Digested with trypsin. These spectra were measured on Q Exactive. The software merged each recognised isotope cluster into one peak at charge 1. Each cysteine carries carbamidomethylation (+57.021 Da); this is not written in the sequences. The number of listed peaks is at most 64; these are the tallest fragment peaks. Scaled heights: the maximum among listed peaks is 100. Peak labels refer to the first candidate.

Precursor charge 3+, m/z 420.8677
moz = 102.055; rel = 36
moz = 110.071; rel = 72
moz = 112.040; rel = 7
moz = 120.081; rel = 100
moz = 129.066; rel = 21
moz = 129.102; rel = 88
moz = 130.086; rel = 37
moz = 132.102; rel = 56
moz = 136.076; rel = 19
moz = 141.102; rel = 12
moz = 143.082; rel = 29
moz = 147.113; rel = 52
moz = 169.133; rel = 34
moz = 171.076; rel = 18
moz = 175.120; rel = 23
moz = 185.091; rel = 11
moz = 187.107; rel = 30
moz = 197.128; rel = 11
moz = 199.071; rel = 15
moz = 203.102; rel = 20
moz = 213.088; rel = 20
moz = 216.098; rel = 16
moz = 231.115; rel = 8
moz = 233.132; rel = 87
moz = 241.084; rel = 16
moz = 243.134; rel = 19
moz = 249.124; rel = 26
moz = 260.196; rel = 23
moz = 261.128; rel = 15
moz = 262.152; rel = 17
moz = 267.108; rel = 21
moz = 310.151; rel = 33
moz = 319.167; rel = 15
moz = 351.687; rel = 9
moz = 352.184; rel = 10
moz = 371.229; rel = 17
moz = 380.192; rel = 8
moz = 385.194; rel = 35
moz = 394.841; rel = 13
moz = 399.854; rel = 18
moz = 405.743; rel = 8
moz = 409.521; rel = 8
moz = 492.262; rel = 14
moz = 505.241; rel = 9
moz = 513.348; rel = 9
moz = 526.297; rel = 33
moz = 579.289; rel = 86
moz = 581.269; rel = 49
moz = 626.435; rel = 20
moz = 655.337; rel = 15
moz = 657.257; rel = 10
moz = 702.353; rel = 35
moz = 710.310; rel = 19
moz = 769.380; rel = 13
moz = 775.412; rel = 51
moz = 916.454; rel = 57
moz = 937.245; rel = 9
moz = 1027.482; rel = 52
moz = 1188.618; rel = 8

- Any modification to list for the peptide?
  No modifications to list.

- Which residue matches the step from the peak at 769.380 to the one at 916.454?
  With a residue mass of 147.068, phenylalanine (F) matches the gap of 147.074.

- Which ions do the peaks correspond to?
  147.11 y(1) +K; 260.20 y(2) +L; 526.30 y(4) +HE; 655.34 y(5) +E; 769.38 y(6) +N; 385.19 y(6)^2; 916.45 y(7) +F; 216.10 b(2) +NT; 129.10 y(1)-18; 130.09 y(1)-17; 371.23 y(3)-18; 319.17 y(5)-18^2; 1027.48 y(8)-18; 199.07 b(2)-17; 380.19 internal HEL; 102.06 immonium E; 110.07 immonium H; 120.08 immonium F

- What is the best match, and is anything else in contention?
  NTEFNEHELK
ID confidence: 99%

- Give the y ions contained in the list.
  y1, y2, y4, y5, y6 and y7.

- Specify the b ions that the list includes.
  b2.